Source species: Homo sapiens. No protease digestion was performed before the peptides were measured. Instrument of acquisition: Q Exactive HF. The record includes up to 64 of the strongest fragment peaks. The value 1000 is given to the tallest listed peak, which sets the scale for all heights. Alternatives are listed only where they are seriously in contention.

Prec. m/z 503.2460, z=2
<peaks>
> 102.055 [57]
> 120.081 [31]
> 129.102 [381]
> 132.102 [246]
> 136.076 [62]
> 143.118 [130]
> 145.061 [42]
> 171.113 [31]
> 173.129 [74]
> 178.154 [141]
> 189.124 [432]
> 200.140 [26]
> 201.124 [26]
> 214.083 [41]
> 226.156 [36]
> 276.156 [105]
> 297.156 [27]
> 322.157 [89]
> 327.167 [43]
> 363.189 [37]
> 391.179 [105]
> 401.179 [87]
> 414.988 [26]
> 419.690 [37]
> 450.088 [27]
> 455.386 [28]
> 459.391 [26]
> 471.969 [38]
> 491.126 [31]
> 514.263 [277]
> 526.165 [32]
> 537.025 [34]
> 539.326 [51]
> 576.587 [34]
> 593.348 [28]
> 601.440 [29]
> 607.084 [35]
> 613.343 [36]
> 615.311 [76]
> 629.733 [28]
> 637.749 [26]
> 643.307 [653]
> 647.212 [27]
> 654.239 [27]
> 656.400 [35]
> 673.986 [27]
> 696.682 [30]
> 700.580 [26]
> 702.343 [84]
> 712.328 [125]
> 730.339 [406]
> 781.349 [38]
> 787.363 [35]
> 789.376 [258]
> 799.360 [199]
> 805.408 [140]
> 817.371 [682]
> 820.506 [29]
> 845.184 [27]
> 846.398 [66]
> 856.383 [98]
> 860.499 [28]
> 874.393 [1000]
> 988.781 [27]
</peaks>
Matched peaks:
m/z 874.393: b_8
m/z 817.371: b_7
m/z 643.307: b_5
m/z 189.124: y_2
m/z 730.339: b_6
m/z 514.263: b_4
m/z 789.376: a_7
m/z 132.102: y_1
m/z 799.360: b_7-H2O
m/z 712.328: b_6-H2O
m/z 276.156: y_3
m/z 856.383: b_8-H2O
m/z 322.157: b_5++
m/z 401.179: b_3
m/z 702.343: a_6
m/z 615.311: a_5
m/z 846.398: a_8
m/z 102.055: imm E
m/z 145.061: int. SG
m/z 363.189: y_4
m/z 171.113: y_2-H2O
Leading candidate: REDLESSGL [very high, 99%]
Molecular formula: C40H68N12O18
Calculated monoisotopic mass: 1004.4775 Da
Bond coverage: 6 of 8
Observed mass: 1004.477 Da
Order not fixed by the main ion series: R1-D3